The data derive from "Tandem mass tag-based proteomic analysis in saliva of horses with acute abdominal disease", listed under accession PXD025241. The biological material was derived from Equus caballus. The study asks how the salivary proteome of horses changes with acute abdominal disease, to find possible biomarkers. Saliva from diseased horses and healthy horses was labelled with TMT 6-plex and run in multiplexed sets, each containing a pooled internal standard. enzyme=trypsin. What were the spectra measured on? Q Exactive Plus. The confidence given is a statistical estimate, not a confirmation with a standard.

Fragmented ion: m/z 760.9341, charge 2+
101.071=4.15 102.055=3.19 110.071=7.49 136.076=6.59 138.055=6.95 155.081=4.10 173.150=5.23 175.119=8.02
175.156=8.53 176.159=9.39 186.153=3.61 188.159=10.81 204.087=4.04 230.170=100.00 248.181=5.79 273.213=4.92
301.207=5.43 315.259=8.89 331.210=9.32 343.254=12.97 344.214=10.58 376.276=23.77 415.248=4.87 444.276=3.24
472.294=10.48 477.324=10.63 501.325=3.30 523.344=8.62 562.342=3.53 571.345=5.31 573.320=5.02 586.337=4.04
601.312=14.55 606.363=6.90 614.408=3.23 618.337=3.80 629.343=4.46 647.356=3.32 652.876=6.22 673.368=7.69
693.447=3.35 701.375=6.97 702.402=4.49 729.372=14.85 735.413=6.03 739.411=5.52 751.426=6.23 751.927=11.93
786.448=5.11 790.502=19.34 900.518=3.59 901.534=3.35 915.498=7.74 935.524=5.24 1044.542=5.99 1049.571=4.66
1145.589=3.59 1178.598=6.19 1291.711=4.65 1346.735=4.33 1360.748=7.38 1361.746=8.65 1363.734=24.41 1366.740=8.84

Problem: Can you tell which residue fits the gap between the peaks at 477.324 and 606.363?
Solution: The observed gap, 129.039, agrees with the residue mass of glutamate (E), 129.043.

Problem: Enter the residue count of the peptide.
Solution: Residue count: 9.

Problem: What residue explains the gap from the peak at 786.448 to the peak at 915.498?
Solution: Gap of 129.050 observed, consistent with residue mass 129.043 for glutamate (E).

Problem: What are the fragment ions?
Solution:
| m/z | ion |
|---|---|
| 376.28 | y1 |
| 477.32 | y2 |
| 606.36 | y3 |
| 735.41 | y4 |
| 935.52 | y6 |
| 1049.57 | y7 |
| 1178.60 | y8 |
| 343.25 | b1 |
| 472.29 | b2 |
| 586.34 | b3 |
| 673.37 | b4 |
| 786.45 | b5 |
| 915.50 | b6 |
| 1044.54 | b7 |
| 1145.59 | b8 |
| 315.26 | a1 |
| 751.93 | precursor-H2O++ |
| 102.06 | immonium E |
| 230.17 | intact tag |

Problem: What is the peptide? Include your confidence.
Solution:
1) [TMT6plex]-LENSLEETK[TMT6plex] | 99%